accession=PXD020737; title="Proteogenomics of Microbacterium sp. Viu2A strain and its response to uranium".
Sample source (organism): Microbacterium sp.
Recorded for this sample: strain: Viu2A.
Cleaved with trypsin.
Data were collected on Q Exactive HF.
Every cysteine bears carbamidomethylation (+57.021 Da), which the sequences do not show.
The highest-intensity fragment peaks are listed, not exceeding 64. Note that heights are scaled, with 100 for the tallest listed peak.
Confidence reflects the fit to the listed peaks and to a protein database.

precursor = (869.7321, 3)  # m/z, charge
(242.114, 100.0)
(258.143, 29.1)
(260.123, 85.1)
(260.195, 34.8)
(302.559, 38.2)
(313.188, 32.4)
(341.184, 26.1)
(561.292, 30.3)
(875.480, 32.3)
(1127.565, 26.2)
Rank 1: TGTVDEDGILTCSMHDWKWDLK
P(correct): 60%
Observed mass: 2606.174 Da
Ion assignments:
b3-18 242.114
int(GTV) 258.143
b3 260.123
y2 260.195
b4-18 341.184
y4 561.292
y6 875.480
y8 1127.565